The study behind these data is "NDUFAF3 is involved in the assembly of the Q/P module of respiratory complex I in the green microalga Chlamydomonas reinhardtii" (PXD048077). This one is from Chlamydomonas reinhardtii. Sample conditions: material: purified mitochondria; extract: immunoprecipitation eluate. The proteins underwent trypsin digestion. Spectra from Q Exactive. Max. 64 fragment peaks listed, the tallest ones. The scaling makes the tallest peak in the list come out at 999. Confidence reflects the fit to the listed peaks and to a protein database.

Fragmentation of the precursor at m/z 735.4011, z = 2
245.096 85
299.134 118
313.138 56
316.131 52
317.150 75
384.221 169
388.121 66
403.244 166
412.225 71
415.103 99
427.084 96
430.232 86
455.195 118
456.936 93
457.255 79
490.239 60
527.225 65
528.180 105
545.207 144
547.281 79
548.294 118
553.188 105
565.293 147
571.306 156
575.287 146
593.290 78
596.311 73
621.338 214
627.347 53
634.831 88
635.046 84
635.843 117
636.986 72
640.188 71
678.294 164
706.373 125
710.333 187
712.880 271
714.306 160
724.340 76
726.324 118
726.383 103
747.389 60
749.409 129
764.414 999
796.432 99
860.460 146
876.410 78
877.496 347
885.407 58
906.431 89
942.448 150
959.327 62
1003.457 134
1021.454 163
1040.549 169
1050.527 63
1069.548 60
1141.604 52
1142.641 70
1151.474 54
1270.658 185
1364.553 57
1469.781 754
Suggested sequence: ISQTYIPQHINR (90%)
Molecular formula: C65H104N20O19; Matched intensity: 37%; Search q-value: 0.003; From protein: adenylate kinase (CHLRE_07g325723v5, A8JH21); Location: 516-527; Protein's organism: Chlamydomonas reinhardtii; Order not fixed by the main ion series: I1-Q3, P7-R12
Fragment matches: 430.23 (b4); 565.29 (a5); 571.31 (y9^2); 593.29 (b5); 706.37 (b6); 726.38 (precursor-H2O^2); 747.39 (y6-NH3); 764.41 (y6); 877.50 (y7); 1040.55 (y8); 1050.53 (b9-H2O); 1141.60 (y9); 1469.78 (precursor)